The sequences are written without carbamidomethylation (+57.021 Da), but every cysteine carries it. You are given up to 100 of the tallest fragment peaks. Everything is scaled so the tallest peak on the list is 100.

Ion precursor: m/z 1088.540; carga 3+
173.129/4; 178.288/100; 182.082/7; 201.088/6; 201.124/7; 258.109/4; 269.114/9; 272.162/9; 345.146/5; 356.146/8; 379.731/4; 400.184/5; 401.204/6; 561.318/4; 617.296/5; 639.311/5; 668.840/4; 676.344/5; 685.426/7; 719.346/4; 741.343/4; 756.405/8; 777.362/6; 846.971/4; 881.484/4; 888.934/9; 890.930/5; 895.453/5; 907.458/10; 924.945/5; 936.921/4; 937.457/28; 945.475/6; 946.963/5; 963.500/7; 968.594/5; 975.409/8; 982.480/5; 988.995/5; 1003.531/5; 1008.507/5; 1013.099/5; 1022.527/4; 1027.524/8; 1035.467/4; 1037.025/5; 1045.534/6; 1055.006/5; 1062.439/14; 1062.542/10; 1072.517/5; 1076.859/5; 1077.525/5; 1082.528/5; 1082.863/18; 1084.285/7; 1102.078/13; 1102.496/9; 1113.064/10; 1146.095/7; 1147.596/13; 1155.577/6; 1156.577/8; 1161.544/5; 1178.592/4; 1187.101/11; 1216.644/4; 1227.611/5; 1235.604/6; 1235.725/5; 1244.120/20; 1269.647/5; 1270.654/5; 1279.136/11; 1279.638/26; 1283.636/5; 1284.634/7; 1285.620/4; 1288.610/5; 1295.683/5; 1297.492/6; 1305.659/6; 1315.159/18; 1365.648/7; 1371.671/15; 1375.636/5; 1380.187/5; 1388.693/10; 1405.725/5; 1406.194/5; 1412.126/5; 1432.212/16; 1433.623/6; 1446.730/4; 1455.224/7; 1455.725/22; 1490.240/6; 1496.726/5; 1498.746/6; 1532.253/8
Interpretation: SLAESFAANFTAELDNAGLAHGTVQ[Deamidated]WFAAPR - 50%; or SLAESFAANFTAELDN[Deamidated]AGLAHGTVQWFAAPR - 20%; or SLAESFAAN[Deamidated]FTAELDNAGLAHGTVQWFAAPR - 15%
From protein: Glycine--tRNA ligase beta subunit (glyS, P67031); Position in protein: 22-52; Protein's organism: Escherichia coli
Explained peaks, taking the likeliest candidate:
a2	173.129
b2	201.124
b3	272.162
b4	401.204
y5	561.318
b6-H2O	617.296
y14(2+)	756.405
y19(2+)	1027.524
p-H2O(3+)	1082.528
p-NH3(3+)	1082.863
y22-NH3(2+)	1178.592
y22(2+)	1187.101
y23-NH3(2+)	1235.604
y23(2+)	1244.120
y11	1270.654
y24(2+)	1279.638
y25(2+)	1315.159
y26-NH3(2+)	1380.187
y26(2+)	1388.693
y27(2+)	1432.212
b29(2+)	1496.726
y29(2+)	1532.253

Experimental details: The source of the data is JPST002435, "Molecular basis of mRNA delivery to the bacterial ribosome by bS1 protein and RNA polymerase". Biological source: Escherichia coli. Recorded for this sample: fraction: peptide SEC fraction 6. The proteins had been digested by trypsin. The mass spectrometer used was Orbitrap Fusion Lumos, with HCD as the fragmentation method.